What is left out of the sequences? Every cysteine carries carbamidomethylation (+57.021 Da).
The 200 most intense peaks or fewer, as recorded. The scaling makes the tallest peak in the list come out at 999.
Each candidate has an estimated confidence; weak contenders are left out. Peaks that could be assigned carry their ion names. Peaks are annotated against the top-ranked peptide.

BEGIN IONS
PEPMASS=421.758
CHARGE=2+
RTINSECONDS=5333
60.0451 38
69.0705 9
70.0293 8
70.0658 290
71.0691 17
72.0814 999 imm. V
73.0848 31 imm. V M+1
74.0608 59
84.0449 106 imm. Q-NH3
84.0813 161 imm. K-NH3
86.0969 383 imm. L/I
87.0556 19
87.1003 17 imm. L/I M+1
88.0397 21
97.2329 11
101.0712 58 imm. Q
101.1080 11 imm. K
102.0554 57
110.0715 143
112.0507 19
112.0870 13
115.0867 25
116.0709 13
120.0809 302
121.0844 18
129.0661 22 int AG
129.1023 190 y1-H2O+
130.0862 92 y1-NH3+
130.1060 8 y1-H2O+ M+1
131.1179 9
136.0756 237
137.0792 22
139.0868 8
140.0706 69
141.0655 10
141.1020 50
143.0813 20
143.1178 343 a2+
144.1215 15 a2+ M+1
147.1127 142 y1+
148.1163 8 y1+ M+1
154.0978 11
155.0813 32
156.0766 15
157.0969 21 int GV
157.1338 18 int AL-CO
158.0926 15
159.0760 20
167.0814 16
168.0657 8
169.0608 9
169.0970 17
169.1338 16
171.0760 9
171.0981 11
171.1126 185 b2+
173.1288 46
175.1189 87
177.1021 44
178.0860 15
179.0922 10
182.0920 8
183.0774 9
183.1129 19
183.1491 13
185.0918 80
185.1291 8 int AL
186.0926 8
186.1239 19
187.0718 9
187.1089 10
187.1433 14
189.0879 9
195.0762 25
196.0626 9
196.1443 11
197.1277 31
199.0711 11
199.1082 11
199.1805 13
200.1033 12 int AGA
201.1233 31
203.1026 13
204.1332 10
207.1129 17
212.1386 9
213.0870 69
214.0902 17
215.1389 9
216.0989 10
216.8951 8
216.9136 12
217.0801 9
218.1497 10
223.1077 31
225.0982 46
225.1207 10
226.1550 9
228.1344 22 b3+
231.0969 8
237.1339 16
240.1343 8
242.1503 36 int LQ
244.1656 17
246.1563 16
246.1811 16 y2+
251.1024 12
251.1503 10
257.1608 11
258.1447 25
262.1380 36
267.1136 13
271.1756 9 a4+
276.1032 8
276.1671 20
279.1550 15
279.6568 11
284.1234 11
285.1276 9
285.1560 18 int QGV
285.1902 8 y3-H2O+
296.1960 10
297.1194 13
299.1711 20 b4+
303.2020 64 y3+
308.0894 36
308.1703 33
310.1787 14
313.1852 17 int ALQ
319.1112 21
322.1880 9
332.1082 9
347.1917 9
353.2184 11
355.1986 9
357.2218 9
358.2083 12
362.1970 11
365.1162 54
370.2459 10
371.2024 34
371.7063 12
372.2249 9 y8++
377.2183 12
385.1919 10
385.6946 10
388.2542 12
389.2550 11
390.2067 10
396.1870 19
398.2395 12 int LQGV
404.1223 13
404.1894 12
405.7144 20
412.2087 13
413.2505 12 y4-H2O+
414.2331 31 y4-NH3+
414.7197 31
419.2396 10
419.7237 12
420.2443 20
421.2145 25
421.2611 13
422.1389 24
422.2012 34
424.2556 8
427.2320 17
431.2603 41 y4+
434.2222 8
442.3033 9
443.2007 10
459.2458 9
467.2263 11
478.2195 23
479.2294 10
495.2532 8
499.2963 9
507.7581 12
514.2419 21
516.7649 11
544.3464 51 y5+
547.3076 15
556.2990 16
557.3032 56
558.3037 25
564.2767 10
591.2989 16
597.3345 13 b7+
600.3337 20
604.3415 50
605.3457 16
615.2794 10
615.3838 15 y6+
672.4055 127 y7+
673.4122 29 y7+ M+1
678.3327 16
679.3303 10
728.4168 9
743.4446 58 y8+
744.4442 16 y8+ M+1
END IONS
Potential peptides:
- VAGALQGVK (prob. 99%)
Mods: none | Monoisotopic mass: 841.5022 Da | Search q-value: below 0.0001 | Stretches of unproven order: none

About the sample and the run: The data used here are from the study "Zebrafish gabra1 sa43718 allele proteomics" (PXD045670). The analysed material came from Danio rerio. Experimental condition: material: whole brain homogenate. Proteolytic enzyme: trypsin. The experiment used Q Exactive as its mass spectrometer.